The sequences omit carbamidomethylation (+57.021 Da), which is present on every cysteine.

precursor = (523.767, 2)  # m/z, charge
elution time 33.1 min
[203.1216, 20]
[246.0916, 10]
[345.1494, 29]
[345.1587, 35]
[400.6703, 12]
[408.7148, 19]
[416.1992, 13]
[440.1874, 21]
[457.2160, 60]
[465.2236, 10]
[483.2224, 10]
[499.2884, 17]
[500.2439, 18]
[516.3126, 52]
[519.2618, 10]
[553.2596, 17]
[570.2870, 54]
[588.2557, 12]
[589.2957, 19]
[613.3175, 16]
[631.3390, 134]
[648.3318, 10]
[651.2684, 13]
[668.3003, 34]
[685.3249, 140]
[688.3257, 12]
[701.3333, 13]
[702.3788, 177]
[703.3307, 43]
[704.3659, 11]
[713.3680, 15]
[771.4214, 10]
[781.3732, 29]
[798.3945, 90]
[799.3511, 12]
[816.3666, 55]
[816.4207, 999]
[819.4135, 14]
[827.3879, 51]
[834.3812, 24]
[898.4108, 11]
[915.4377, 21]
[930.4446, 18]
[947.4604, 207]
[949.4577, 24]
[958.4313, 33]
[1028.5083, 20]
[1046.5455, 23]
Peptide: VMNADRLDL (99%)
Modifications: none; Chemical formula: C43H75N13O15S; Calculated mass: 1045.5226 Da; Backbone bonds with an ion: 6 of 8; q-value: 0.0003; From protein: Catalase-peroxidase (katG, O31066); Protein positions: 717-725; Stretches of unproven order: R6-D8
Assignments: y4 at 516.3126, y5 at 631.3390, y6 at 702.3788, y7 at 816.4207, y7²⁺ at 408.7148, y8 at 947.4604, b3 at 345.1587, b4 at 416.1992, b8 at 915.4377, y4-NH3 at 499.2884, y8-NH3 at 930.4446, y8-H2O²⁺ at 465.2236, b8-NH3 at 898.4108, a2 at 203.1216, int. MN at 246.0916, int. NADR at 457.2160, int. DRLD at 500.2439

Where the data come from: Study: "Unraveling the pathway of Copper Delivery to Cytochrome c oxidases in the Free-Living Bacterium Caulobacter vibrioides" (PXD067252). The sample analysed here came from Caulobacter vibrioides NA1000. Sample details: strain: NA1000; material: whole cells. Protease: trypsin. Spectra from timsTOF Pro.